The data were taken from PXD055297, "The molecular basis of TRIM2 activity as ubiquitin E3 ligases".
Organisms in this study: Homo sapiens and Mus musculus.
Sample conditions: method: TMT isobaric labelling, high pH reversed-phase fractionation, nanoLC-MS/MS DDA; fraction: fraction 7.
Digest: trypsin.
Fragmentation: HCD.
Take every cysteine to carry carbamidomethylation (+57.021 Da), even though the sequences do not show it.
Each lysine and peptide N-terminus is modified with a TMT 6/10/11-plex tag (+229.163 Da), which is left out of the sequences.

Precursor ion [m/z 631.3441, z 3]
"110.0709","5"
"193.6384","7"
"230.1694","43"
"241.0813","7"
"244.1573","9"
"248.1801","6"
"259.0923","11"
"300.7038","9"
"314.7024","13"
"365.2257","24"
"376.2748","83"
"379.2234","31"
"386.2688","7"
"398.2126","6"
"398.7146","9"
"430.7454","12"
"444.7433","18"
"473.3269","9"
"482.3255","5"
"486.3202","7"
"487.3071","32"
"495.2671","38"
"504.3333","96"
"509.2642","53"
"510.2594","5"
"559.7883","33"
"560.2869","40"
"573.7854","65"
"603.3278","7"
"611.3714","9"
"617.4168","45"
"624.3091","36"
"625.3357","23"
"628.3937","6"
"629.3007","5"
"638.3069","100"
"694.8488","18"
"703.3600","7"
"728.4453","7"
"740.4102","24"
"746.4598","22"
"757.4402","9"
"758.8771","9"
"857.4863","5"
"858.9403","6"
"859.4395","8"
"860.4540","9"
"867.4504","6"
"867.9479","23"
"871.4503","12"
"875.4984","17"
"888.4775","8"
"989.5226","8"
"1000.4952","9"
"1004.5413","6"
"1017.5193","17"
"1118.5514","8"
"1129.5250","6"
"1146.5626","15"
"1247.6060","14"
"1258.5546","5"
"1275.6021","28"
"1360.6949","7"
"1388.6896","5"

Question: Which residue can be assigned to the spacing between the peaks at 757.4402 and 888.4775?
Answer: The observed gap, 131.0373, agrees with the residue mass of methionine (M), 131.0405.

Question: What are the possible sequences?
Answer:
- RIEEMEEELQK (secure)

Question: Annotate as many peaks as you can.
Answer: y1 = 376.2748; y2 = 504.3333; y3 = 617.4168; y4 = 746.4598; y5 = 875.4984; y6 = 1004.5413; b1 = 386.2688; b1(2+) = 193.6384; b3 = 628.3937; b3(2+) = 314.7024; b4 = 757.4402; b4(2+) = 379.2234; b5 = 888.4775; b5(2+) = 444.7433; b6 = 1017.5193; b6(2+) = 509.2642; b7 = 1146.5626; b7(2+) = 573.7854; b8 = 1275.6021; b8(2+) = 638.3069; b9 = 1388.6896; b9(2+) = 694.8488; b10(2+) = 758.8771; y2-H2O = 486.3202; y2-NH3 = 487.3071; y2-NH3(2+) = 244.1573; y4-H2O = 728.4453; y5-H2O = 857.4863; y7-NH3 = 1118.5514; y8-NH3 = 1247.6060; y8-NH3(2+) = 624.3091; b2-NH3 = 482.3255; b3-NH3 = 611.3714; b4-NH3 = 740.4102; b5-NH3 = 871.4503; b6-NH3 = 1000.4952; b8-H2O(2+) = 629.3007; a6 = 989.5226; a9 = 1360.6949; precursor-H2O(3+) = 625.3357; int. EE-H2O = 241.0813; int. EE = 259.0923; whole tag = 230.1694

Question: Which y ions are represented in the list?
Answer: y1, y2, y3, y4, y5 and y6.

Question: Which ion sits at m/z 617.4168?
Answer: The m/z 617.4168 peak is y3, meaning the last 3 residues (LQK), charge 1+.

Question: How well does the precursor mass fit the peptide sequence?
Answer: The calculated m/z equals 631.3448; accordingly, the error equals -1.2 ppm.